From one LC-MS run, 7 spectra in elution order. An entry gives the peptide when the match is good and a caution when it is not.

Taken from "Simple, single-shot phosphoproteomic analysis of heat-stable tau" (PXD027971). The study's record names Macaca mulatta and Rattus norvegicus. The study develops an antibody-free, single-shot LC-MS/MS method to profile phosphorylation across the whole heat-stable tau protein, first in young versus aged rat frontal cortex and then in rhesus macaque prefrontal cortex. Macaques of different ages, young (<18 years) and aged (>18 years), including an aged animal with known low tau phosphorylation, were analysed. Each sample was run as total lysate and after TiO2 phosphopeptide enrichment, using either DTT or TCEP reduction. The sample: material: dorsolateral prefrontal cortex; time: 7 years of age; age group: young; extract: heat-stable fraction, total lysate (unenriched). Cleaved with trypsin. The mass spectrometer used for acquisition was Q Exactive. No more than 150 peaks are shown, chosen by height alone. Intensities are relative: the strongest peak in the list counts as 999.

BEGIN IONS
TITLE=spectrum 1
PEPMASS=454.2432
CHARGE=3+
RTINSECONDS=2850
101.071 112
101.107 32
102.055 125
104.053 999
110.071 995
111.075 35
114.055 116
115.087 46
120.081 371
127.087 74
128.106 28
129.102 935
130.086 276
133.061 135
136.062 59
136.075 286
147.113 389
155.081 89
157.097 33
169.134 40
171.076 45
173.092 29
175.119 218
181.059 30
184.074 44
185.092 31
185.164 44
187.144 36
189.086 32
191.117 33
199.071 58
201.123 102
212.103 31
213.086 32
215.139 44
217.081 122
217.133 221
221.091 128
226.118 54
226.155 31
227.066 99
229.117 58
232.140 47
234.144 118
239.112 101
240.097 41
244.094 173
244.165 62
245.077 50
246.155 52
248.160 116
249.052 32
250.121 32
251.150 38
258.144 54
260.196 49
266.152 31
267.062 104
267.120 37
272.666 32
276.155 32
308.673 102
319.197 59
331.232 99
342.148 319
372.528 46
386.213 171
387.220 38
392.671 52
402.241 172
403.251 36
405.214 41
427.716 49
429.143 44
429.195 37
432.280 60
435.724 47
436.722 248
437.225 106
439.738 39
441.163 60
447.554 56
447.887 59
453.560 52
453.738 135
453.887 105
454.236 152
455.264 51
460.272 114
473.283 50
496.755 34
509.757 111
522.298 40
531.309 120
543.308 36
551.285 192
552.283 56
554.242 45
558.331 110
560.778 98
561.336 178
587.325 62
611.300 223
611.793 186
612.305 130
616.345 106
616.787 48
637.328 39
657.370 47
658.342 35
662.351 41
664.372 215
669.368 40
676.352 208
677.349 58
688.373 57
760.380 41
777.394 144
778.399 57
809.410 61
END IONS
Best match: THSKPLS[Phospho]PLTAK isolated at M+1
Assignment confidence: possible
Fragment assignments:
imm H: 110.071
y1-H2O: 129.102
y1: 147.113
y1-NH3: 130.086
b6: 664.372
b5: 551.285
y2-NH3: 201.123
b2: 239.112
y7: 809.410
y4: 432.280
y3: 319.197
b5 isotope: 552.283
y7(2+): 405.214
imm H isotope: 111.075
imm K: 101.107
b5(2+): 276.155

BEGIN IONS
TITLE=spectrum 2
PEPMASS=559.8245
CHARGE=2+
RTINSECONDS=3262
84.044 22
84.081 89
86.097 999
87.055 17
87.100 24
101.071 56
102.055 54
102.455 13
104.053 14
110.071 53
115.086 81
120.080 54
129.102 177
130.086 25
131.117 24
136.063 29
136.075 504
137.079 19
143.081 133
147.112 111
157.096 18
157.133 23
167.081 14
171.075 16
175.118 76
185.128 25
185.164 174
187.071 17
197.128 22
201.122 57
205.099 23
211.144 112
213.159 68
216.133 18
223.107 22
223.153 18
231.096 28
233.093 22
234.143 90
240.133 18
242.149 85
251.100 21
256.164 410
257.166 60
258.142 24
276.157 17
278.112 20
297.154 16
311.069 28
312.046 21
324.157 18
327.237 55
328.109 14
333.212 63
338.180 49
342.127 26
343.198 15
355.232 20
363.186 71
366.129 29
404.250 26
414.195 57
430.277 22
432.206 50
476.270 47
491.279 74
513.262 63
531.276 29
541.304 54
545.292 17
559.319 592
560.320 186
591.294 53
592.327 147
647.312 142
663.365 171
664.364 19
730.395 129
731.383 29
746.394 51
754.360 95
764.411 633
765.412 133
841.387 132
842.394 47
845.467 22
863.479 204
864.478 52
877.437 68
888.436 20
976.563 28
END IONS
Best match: AALVTATSAVSK
Assignment confidence: likely
Fragment assignments:
imm L/I: 86.097
y8: 764.411
b3: 256.164
y9: 863.479
y1-H2O: 129.102
int(LV-CO): 185.164
y7: 663.365
y6: 592.327
b2: 143.081
y8 isotope: 765.412
y1: 147.112
y2: 234.143
imm K-NH3: 84.081
a2: 115.086
y5: 491.279
int(LV): 213.159
y3: 333.212
b3 isotope: 257.166
int(VT): 201.122
a4: 327.237
y9 isotope: 864.478
y8-H2O: 746.394
y10: 976.563
y4: 404.250
int(AL): 185.128
y1-NH3: 130.086
int(SAV): 258.142
imm L/I isotope: 87.100
int(AL-CO): 157.133
y9-H2O: 845.467
b4: 355.232
y7 isotope: 664.364
y2-H2O: 216.133
int(SAV-H2O): 240.133

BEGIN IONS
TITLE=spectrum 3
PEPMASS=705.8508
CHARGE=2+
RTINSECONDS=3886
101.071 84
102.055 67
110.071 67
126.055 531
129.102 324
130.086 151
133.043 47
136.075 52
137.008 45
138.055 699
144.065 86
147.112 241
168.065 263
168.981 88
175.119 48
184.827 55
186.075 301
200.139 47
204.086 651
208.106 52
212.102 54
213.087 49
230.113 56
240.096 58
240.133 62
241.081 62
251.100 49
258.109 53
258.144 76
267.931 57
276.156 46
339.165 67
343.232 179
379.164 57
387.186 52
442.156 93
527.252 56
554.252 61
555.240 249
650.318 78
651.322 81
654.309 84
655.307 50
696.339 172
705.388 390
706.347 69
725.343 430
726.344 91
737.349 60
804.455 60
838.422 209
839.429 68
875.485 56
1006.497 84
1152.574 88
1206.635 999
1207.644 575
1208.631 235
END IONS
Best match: QESNLIASYQEK isolated at M+1
Assignment confidence: confident
Monoisotopic mass: 1408.6834 Da
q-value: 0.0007
Fragment assignments:
y6: 725.343
y1-H2O: 129.102
b5-NH3: 555.240
y1: 147.112
y7: 838.422
precursor-H2O(2+): 696.339
y1-NH3: 130.086
b4-NH3: 442.156
y6 isotope: 726.344
y10: 1152.574
y5: 654.309
b9: 1006.497
a1: 101.071
y2-H2O: 258.144
y7 isotope: 839.429
imm E: 102.055
b2-NH3: 241.081
b5-H2O: 554.252
b2-H2O: 240.096
a2: 230.113
b2: 258.109
y3-NH3: 387.186
imm Y: 136.075
y5 isotope: 655.307
y2: 276.156

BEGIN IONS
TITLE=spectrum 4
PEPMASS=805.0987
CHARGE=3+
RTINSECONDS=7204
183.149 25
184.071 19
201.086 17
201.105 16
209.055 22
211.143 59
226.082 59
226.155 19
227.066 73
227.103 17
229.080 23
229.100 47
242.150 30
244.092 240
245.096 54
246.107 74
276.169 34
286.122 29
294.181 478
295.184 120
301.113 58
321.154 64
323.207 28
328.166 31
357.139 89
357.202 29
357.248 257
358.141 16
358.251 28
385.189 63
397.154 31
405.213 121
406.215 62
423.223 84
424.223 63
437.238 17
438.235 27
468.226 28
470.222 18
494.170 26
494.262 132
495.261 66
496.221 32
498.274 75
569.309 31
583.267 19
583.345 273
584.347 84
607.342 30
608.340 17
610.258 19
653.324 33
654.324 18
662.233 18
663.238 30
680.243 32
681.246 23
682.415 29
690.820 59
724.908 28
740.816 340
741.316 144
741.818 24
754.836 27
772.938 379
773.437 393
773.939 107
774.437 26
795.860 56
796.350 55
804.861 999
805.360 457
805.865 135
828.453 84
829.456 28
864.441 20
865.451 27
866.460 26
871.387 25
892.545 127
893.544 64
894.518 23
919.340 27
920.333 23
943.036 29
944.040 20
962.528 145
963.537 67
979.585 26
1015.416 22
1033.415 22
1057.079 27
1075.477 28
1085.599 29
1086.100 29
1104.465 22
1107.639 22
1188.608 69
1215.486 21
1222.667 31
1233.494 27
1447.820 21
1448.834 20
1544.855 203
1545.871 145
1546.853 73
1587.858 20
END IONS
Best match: DQGPMVLQPPKN[Deamidated]QSPIVPEPLK
Assignment confidence: probable
Competing matches: DQGPMVLQPPKNQ[Deamidated]SPIVPEPLK (unlikely)
Too few site-determining ions to place the modification firmly.
Monoisotopic mass: 2412.2723 Da
Mass error: +0.8 ppm
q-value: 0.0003
Fragment assignments under the best match:
y14(2+) isotope: 773.437
y14(2+): 772.938
y5: 583.345
y3: 357.248
b2: 244.092
y14: 1544.855
y14 isotope: 1545.871
y8: 892.545
y14(2+) 2nd isotope: 773.939
y15-NH3(2+): 828.453
y5 isotope: 584.347
int(VPEP): 423.223
b2-NH3: 227.066
y8 isotope: 893.544
int(GPMV): 385.189
b2-H2O: 226.082
b3: 301.113
b2 isotope: 245.096
int(PPKN[Deamidated]QS): 653.324
y11: 1222.667
int(PMV): 328.166
int(PMVLQ): 569.309
y17(2+): 943.036
int(GPM): 286.122
y20(2+) isotope: 1086.100
y20(2+): 1085.599
y6: 682.415
y3 isotope: 358.251
int(PPK): 323.207
y19(2+): 1057.079
int(PPKN[Deamidated]): 438.235
y14(2+) 3rd isotope: 774.437
y9: 979.585
y10: 1107.639
y13: 1447.820
y13 isotope: 1448.834
b6-H2O: 610.258
int(PPKN[Deamidated]QS) isotope: 654.324
int(PEPL): 437.238

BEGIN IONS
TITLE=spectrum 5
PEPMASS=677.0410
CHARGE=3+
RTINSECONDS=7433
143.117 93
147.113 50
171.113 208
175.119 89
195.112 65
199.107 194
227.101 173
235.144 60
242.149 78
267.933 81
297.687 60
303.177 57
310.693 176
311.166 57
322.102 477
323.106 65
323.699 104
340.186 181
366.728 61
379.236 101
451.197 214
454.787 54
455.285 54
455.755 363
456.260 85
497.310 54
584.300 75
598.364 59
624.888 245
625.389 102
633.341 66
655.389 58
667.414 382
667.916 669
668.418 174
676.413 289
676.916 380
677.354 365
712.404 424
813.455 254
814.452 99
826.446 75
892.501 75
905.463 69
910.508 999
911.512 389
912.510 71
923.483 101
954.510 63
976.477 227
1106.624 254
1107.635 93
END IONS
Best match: GIVN[Deamidated]GAAPELPVPTGGPVVGAR
Assignment confidence: probable
Monoisotopic mass: 2028.1004 Da
Mass error: +0.4 ppm
Fragment assignments:
y10: 910.508
y8: 712.404
y10 isotope: 911.512
y10(2+): 455.755
y9: 813.455
y12: 1106.624
b2: 171.113
int(PT): 199.107
int(PEL): 340.186
int(PE): 227.101
b10: 923.483
y9 isotope: 814.452
y12 isotope: 1107.635
a2: 143.117
y1: 175.119
y10(2+) isotope: 456.260
y10-H2O: 892.501
b7: 584.300
y10 2nd isotope: 912.510
b10-H2O: 905.463
y6: 598.364
y7: 655.389
y3: 303.177

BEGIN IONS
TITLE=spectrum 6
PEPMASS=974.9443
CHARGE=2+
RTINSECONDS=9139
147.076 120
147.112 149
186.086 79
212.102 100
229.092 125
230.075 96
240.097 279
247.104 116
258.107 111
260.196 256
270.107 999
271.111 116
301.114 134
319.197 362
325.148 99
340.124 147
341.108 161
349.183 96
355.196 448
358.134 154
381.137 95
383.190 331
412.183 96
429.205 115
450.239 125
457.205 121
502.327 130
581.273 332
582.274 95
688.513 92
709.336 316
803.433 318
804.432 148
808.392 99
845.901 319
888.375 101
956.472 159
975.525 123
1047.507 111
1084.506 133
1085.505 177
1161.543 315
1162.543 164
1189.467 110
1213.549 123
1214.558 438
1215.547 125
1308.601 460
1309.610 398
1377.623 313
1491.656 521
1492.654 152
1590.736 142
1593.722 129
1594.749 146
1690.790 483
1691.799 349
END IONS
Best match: EQPGDIFNEDWDLELK isolated at M+1
Assignment confidence: probable
Monoisotopic mass: 1946.8898 Da
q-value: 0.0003
Fragment assignments:
int(PGD): 270.107
y14: 1690.790
y10: 1308.601
y10 isotope: 1309.610
y14 isotope: 1691.799
y9(2+): 581.273
int(PGDI): 383.190
y14(2+): 845.901
y6: 803.433
y9: 1161.543
b2-H2O: 240.097
y2: 260.196
y9 isotope: 1162.543
y1: 147.112
y6 isotope: 804.432
y4: 502.327
y13: 1593.722
int(PGD) isotope: 271.111
y8: 1047.507
b2: 258.107
b4: 412.183

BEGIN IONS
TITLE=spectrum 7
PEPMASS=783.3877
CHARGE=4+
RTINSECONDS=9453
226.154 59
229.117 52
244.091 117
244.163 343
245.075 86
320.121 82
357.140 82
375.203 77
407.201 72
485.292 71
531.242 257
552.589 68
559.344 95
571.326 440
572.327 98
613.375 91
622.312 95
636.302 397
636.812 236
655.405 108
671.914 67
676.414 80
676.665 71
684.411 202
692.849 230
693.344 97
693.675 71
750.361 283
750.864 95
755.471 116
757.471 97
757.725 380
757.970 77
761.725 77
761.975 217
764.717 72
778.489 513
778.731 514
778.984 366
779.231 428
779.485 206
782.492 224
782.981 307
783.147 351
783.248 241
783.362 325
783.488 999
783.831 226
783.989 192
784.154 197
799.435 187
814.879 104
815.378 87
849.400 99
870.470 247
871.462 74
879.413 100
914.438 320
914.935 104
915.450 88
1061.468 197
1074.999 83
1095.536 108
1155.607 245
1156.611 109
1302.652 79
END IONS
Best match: RN[Deamidated]GAAGPHSPDPLLDEQAFGDLADLPVMPK isolated at M+1
Assignment confidence: probable
Monoisotopic mass: 3128.5237 Da
Fragment assignments:
y5: 571.326
b13(2+): 636.302
y2: 244.163
b18(2+): 914.438
b15(2+): 750.361
b11(2+): 531.242
y8: 870.470
y11: 1155.607
b14(2+): 692.849
y6: 684.411
b11: 1061.468
y7: 799.435
int(N[Deamidated]GA): 244.091
y11 isotope: 1156.611
b18(2+) isotope: 914.935
b16(2+): 814.879
b9: 849.400
y5 isotope: 572.327
b15(2+) isotope: 750.864
b16(2+) isotope: 815.378
int(DE): 245.075
int(FGD): 320.121
y12: 1302.652
y3: 375.203
y2-H2O: 226.154
int(LD): 229.117